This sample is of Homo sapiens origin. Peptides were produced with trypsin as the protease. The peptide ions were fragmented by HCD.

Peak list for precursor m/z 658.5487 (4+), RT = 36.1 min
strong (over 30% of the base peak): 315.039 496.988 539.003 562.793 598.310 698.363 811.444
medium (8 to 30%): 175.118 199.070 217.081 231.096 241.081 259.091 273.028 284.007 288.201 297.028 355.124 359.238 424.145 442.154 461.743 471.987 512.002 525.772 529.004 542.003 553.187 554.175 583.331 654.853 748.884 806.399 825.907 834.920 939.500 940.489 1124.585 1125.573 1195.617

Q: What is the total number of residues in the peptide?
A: Its length is 25 residues.

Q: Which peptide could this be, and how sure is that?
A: EENSEESGTGDTSLAGQQLDSHALR
Assignment confidence: 99%

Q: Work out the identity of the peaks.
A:
| m/z | ion |
|---|---|
| 175.12 | y1+ +R |
| 288.20 | y2+ +L |
| 359.24 | y3+ +A |
| 583.33 | y5+ +SH |
| 698.36 | y6+ +D |
| 811.44 | y7+ +L |
| 939.50 | y8+ +Q |
| 1124.59 | y10+ +GQ |
| 562.79 | y10++ |
| 1195.62 | y11+ +A |
| 598.31 | y11++ |
| 654.85 | y12++ +L |
| 748.88 | y14++ +TS |
| 806.40 | y15++ +D |
| 834.92 | y16++ +G |
| 259.09 | b2+ +EE |
| 461.74 | y8-NH3++ |
| 525.77 | y9-NH3++ |
| 825.91 | y16-H2O++ |
| 241.08 | b2-H2O+ |
| 355.12 | b3-H2O+ |
| 442.15 | b4-H2O+ |
| 231.10 | a2+ |
| 199.07 | internal-SE-H2O |
| 217.08 | internal-SE |

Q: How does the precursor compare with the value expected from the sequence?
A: From the calculated m/z, 658.5496, an error of -1.3 ppm follows.

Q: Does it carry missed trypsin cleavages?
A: It has none.

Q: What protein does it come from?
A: BTB/POZ domain-containing protein 9 (BTBD9, Q96Q07), residues 565 to 589.